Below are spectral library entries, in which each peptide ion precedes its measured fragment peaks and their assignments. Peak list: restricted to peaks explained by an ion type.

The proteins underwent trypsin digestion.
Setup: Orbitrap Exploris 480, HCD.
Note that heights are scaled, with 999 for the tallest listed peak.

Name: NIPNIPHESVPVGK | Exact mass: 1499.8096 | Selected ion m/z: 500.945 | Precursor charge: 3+
m/e  Height  label
129.102  130  y1-H2O
147.113  42  y1
183.149  107  int IP-CO
186.124  37  y2-H2O
187.108  113  y2-NH3
200.140  999  a2
204.135  151  y2
211.145  44  int IP
212.103  559  int PN
228.134  118  b2
235.119  39  int PH
297.193  31  a3
325.187  207  b3
400.257  234  y4
425.234  114  y12 3+
426.733  68  y8 2+
475.259  172  y9 2+
531.802  49  y10 2+
550.262  109  int PHESV
588.824  36  y11 2+
637.350  390  y12 2+
715.400  66  y7
852.464  49  y8
949.511  570  y9
1062.601  36  y10
Estimated confidence: confident

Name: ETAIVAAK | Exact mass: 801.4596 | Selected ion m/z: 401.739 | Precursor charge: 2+
m/e  Height  label
102.055  139  a1
115.088  17  int AA-CO
129.103  161  y1-H2O
130.087  90  y1-NH3
143.082  17  int AA
143.119  308  int VA-CO
145.098  26  int TA-CO
147.114  290  y1
157.134  246  int AI-CO
171.114  211  int VA
173.093  42  int TA
185.129  111  int AI
185.164  40  int IV-CO
200.140  53  y2-H2O
203.104  125  a2
213.088  327  b2-H2O
213.161  30  int IV
218.151  361  y2
231.099  124  b2
242.152  35  int VAA
251.176  35  y5 2+
271.179  20  y3-H2O
284.126  59  b3-H2O
284.198  104  int AIV
286.178  18  int TAI
286.695  12  y6 2+
289.189  645  y3
302.136  22  b3
337.217  13  y7 2+
355.237  79  int AIVA
388.257  999  y4
397.211  113  b4-H2O
496.279  19  b5-H2O
501.342  406  y5
572.380  503  y6
673.428  79  y7
Estimated confidence: confident